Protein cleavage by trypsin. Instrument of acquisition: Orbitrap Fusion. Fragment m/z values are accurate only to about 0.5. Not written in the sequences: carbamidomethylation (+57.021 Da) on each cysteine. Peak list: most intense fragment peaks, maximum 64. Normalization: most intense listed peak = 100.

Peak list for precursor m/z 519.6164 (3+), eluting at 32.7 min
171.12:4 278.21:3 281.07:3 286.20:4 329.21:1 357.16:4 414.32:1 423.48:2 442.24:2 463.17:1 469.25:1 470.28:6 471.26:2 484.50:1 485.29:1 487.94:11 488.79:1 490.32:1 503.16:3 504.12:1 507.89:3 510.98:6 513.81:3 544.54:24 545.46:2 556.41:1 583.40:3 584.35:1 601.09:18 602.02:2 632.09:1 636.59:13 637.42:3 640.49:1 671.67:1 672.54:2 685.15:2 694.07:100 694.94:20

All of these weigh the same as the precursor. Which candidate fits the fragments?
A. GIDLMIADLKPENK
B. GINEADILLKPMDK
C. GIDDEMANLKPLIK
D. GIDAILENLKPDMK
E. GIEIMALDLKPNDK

GIDAILENLKPDMK, listed as D. A count of matched b and y ions gives 6 for A, 6 for B, 6 for C, 14 for D and 4 for E.

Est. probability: 99%
Annotation:
278.21 → y2
423.48 → y7++
487.94 → y8++
544.54 → y9++
601.09 → y10++
636.59 → y11++
694.07 → y12++
171.12 → b2
286.20 → b3
357.16 → b4
470.28 → b5
583.40 → b6
471.26 → b5 isotope
584.35 → b6 isotope